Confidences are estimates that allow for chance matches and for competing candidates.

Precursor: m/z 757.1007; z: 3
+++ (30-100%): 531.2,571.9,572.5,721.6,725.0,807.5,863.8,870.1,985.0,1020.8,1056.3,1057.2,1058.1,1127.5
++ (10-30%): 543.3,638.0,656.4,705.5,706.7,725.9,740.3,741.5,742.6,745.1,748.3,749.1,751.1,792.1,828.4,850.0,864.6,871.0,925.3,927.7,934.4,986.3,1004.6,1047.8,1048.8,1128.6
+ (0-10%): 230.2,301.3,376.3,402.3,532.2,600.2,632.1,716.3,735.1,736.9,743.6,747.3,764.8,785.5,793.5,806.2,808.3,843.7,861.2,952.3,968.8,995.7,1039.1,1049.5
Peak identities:
* 543.3 = y5
* 656.4 = y6 +L
* 785.5 = y7 +E
* 571.9 = y8 2+ +K[TMT6plex]
* 721.6 = y11 2+ +PSD
* 764.8 = y12 2+ +S
* 870.1 = y14 2+ +PL
* 934.4 = y15 2+ +E
* 985.0 = y16 2+ +T
* 301.3 = b1 +[TMT6plex]-A
* 402.3 = b2 +T
* 531.2 = b3 +E
* 741.5 = b5 +PL
* 828.4 = b6 +S
* 1127.5 = b9 +PSD
* 807.5 = b11 2+ +K[TMT6plex]E
* 863.8 = b12 2+ +L
* 1004.6 = b15 2+ +PLA
* 995.7 = b15-H2O 2+
* 1039.1 = b16-H2O 2+
* 600.2 = a4
* 751.1 = parent-H2O 3+
* 532.2 = b3 13C
* 742.6 = b5 13C
* 1128.6 = b9 13C
Possible peptides:
- [TMT6plex]-ATEPLSPSDK[TMT6plex]ELPLASR, probability 99%
Theoretical neutral mass: 2268.2731 Da
Mass error: +3.2 ppm
Explained intensity: 47%
Bond coverage: 10 of 16
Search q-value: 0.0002
Measured neutral mass: 2268.280 Da
Stretches of unproven order: P4-L5, P7-D9, P13-A15, S16-R17

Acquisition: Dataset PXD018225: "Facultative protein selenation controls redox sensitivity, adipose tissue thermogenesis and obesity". The material is from Mus musculus. Enzyme: trypsin. Note that the data were acquired on LTQ Orbitrap Velos with CID fragmentation. Fragments were measured at unit resolution, so match them within 0.5 m/z.